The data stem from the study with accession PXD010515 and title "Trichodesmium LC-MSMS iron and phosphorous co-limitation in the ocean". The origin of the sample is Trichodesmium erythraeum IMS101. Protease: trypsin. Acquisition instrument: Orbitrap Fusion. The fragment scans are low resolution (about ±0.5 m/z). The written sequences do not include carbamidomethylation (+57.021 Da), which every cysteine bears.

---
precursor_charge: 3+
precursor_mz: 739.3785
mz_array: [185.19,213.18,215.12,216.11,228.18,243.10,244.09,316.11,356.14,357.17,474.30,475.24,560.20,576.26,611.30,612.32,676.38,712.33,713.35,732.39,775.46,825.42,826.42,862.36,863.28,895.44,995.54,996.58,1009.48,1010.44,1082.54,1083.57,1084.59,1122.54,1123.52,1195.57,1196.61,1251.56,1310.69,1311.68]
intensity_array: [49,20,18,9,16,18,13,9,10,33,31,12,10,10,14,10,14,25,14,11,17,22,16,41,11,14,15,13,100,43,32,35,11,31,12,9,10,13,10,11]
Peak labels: y4 = 474.30, y5 +H = 611.30, y6 +T = 712.33, y6 2+ = 357.17, y7 +I = 825.42, y9 +GI = 995.54, y10 +S = 1082.54, y11 +I = 1195.57, y12 +D = 1310.69, b2 +VI = 213.18, a2 = 185.19, y4 iso1 = 475.24, y6 iso1 = 713.35
Interpretation: VIAEDSQYDISGIITHPTTR 0.90
Chemical formula: C96H154N26O34 | Precursor mass error: +0.7 ppm | Intensity explained: 35% | Protein match: Peptidase S9, prolyl oligopeptidase active site region (Tery_2052, Q113N1) | Location: 250-269 | Taxon: Trichodesmium erythraeum | Order not fixed by the main ion series: V1-I2, A3-Y8, G12-I13, P17-R20